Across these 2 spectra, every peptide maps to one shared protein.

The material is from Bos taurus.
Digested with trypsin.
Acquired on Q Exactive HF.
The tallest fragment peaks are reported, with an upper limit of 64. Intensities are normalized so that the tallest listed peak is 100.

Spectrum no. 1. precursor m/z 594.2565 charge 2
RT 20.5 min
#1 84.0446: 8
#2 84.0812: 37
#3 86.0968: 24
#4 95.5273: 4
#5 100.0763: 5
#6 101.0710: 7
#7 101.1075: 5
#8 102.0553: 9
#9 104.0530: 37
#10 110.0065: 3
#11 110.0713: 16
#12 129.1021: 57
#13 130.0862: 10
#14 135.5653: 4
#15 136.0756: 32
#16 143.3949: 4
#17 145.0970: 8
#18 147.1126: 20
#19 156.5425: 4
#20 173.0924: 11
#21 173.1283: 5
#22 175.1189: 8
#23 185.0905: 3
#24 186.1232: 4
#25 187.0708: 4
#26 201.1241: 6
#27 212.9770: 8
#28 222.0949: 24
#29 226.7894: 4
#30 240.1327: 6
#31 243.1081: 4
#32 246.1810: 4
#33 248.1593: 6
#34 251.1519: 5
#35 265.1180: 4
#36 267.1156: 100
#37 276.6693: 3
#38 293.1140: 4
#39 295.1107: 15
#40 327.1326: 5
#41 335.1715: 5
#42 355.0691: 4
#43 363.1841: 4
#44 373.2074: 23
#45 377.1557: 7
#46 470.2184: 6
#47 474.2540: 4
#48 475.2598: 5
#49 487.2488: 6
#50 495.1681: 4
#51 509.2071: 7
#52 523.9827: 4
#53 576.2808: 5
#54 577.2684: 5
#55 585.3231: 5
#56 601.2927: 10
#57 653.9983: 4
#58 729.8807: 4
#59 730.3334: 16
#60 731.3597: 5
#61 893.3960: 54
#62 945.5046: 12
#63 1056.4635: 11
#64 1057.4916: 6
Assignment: MYYENNPEK, firm
Peaks accounted for:
#1 84.0446: 8 = immonium E-H2O
#2 84.0812: 37 = immonium K-NH3
#3 86.0968: 24 = n/a
#4 95.5273: 4 = n/a
#5 100.0763: 5 = n/a
#6 101.0710: 7 = n/a
#7 101.1075: 5 = immonium K
#8 102.0553: 9 = immonium E
#9 104.0530: 37 = immonium M
#10 110.0065: 3 = n/a
#11 110.0713: 16 = n/a
#12 129.1021: 57 = y1-H2O
#13 130.0862: 10 = y1-NH3
#14 135.5653: 4 = n/a
#15 136.0756: 32 = immonium Y
#16 143.3949: 4 = n/a
#17 145.0970: 8 = n/a
#18 147.1126: 20 = y1
#19 156.5425: 4 = n/a
#20 173.0924: 11 = n/a
#21 173.1283: 5 = n/a
#22 175.1189: 8 = n/a
#23 185.0905: 3 = n/a
#24 186.1232: 4 = n/a
#25 187.0708: 4 = n/a
#26 201.1241: 6 = n/a
#27 212.9770: 8 = n/a
#28 222.0949: 24 = n/a
#29 226.7894: 4 = n/a
#30 240.1327: 6 = n/a
#31 243.1081: 4 = n/a
#32 246.1810: 4 = n/a
#33 248.1593: 6 = n/a
#34 251.1519: 5 = n/a
#35 265.1180: 4 = YE-CO internal
#36 267.1156: 100 = a2
#37 276.6693: 3 = n/a
#38 293.1140: 4 = YE internal
#39 295.1107: 15 = b2
#40 327.1326: 5 = YY internal
#41 335.1715: 5 = n/a
#42 355.0691: 4 = n/a
#43 363.1841: 4 = n/a
#44 373.2074: 23 = y3
#45 377.1557: 7 = n/a
#46 470.2184: 6 = y4-NH3
#47 474.2540: 4 = n/a
#48 475.2598: 5 = n/a
#49 487.2488: 6 = y4
#50 495.1681: 4 = n/a
#51 509.2071: 7 = n/a
#52 523.9827: 4 = n/a
#53 576.2808: 5 = n/a
#54 577.2684: 5 = n/a
#55 585.3231: 5 = n/a
#56 601.2927: 10 = y5
#57 653.9983: 4 = n/a
#58 729.8807: 4 = n/a
#59 730.3334: 16 = y6
#60 731.3597: 5 = n/a
#61 893.3960: 54 = y7
#62 945.5046: 12 = n/a
#63 1056.4635: 11 = y8
#64 1057.4916: 6 = n/a

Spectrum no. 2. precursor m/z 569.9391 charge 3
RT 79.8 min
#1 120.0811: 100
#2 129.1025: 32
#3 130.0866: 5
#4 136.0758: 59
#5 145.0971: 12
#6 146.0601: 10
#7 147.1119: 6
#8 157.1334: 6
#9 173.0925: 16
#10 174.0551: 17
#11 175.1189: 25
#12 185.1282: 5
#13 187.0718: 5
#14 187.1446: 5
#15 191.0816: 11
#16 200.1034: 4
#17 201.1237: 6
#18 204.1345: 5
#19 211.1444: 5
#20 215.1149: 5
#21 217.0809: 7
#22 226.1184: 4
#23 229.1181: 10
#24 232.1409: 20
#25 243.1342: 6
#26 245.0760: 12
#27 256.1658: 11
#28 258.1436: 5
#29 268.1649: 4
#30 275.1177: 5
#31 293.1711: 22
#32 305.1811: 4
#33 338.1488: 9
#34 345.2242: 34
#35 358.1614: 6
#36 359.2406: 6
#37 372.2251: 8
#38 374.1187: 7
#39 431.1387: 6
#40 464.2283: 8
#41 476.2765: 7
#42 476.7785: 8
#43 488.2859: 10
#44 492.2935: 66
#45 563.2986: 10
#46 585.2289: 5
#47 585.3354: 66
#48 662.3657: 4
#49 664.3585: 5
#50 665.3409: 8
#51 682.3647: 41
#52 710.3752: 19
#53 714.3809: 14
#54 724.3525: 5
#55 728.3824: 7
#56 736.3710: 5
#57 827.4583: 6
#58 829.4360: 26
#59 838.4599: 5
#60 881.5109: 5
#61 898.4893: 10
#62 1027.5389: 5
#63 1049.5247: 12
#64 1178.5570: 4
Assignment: ATIDEEGYFW(kyn)FLGR, good
Peaks accounted for:
#1 120.0811: 100 = immonium F
#2 129.1025: 32 = n/a
#3 130.0866: 5 = n/a
#4 136.0758: 59 = immonium Y
#5 145.0971: 12 = a2
#6 146.0601: 10 = n/a
#7 147.1119: 6 = n/a
#8 157.1334: 6 = n/a
#9 173.0925: 16 = b2
#10 174.0551: 17 = n/a
#11 175.1189: 25 = y1
#12 185.1282: 5 = n/a
#13 187.0718: 5 = EG internal
#14 187.1446: 5 = n/a
#15 191.0816: 11 = n/a
#16 200.1034: 4 = n/a
#17 201.1237: 6 = ID-CO internal
#18 204.1345: 5 = n/a
#19 211.1444: 5 = n/a
#20 215.1149: 5 = y2-NH3
#21 217.0809: 7 = DE-CO internal
#22 226.1184: 4 = n/a
#23 229.1181: 10 = ID internal
#24 232.1409: 20 = y2
#25 243.1342: 6 = n/a
#26 245.0760: 12 = DE internal
#27 256.1658: 11 = n/a
#28 258.1436: 5 = n/a
#29 268.1649: 4 = b3-H2O
#30 275.1177: 5 = n/a
#31 293.1711: 22 = n/a
#32 305.1811: 4 = n/a
#33 338.1488: 9 = FW(kyn) internal
#34 345.2242: 34 = y3
#35 358.1614: 6 = IDE internal
#36 359.2406: 6 = n/a
#37 372.2251: 8 = n/a
#38 374.1187: 7 = DEE internal
#39 431.1387: 6 = DEEG internal
#40 464.2283: 8 = n/a
#41 476.2765: 7 = n/a
#42 476.7785: 8 = n/a
#43 488.2859: 10 = n/a
#44 492.2935: 66 = y4
#45 563.2986: 10 = n/a
#46 585.2289: 5 = n/a
#47 585.3354: 66 = n/a
#48 662.3657: 4 = n/a
#49 664.3585: 5 = n/a
#50 665.3409: 8 = y5-NH3
#51 682.3647: 41 = y5
#52 710.3752: 19 = n/a
#53 714.3809: 14 = n/a
#54 724.3525: 5 = n/a
#55 728.3824: 7 = n/a
#56 736.3710: 5 = n/a
#57 827.4583: 6 = n/a
#58 829.4360: 26 = y6
#59 838.4599: 5 = n/a
#60 881.5109: 5 = n/a
#61 898.4893: 10 = n/a
#62 1027.5389: 5 = n/a
#63 1049.5247: 12 = y8
#64 1178.5570: 4 = y9

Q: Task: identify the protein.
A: Acyl-coenzyme A synthetase ACSM1, mitochondrial (ACSM1, Q9BEA2).

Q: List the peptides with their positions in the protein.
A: MYYENNPEK (430-438), ATIDEEGYFWFLGR (454-467).

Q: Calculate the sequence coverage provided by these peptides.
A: Covered: 23 of 577 residues = 4%.